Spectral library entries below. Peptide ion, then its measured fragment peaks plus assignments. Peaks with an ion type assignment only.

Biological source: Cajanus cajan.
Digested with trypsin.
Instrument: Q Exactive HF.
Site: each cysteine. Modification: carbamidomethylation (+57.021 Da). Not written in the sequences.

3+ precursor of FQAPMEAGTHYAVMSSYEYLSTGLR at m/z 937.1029
276.134 1000 <b2>
1275.624 526 <y11>
1406.658 494 <y12>
1576.771 352 <y14>
1739.839 303 <y15>
809.451 286 <y7>
1232.066 280 <y22(2+)>
259.108 227 <b2-NH3>
136.076 219 <Y immonium>
1101.559 219 <y9>
533.303 214 <y5>
347.171 209 <b3>
1188.588 207 <y10>
1505.733 181 <y13>
646.390 167 <y6>
1267.587 135 <y23(2+)>
175.119 131 <y1>
358.142 79 <int(PME)>
446.271 61 <y4>
1876.889 59 <y16>
1223.557 57 <y22-NH3(2+)>
Conf.: 99%